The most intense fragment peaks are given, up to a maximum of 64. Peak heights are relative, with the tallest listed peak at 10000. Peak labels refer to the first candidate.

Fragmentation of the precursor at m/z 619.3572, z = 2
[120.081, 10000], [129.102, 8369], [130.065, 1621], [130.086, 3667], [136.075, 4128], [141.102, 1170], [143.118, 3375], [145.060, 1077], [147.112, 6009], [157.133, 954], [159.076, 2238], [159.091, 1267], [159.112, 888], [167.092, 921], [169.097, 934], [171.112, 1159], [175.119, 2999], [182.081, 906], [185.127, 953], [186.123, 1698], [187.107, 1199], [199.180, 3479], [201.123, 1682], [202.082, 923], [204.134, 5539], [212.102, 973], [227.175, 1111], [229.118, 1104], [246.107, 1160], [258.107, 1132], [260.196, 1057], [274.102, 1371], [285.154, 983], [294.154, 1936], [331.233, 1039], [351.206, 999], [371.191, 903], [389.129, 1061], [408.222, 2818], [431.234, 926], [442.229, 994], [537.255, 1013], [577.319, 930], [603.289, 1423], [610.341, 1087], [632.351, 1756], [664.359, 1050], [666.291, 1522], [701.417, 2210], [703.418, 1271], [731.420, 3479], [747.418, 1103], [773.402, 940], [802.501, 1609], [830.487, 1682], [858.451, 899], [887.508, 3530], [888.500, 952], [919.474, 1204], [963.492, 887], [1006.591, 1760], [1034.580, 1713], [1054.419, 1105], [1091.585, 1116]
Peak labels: 147.112 [y1]; 204.134 [y2]; 351.206 [y3]; 408.222 [y4]; 632.351 [b5]; 731.420 [b6]; 830.487 [b7]; 887.508 [b8]; 1034.580 [b9]; 1091.585 [b10]; 129.102 [y1-H2O]; 130.086 [y1-NH3]; 186.123 [y2-H2O]; 187.107 [y2-NH3]; 610.341 [parent-H2O²⁺]; 120.081 [F immonium]
ID: (cam)-RFVTAVVGFGK, tentative, 50%

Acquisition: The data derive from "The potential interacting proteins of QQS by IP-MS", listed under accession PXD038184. Source organism: Arabidopsis thaliana. Experimental condition: material: anthers; time: flower stage 12-15; extract: immunoprecipitate. The digest was prepared with trypsin. Peptides were fragmented with HCD and the spectra were recorded on LTQ.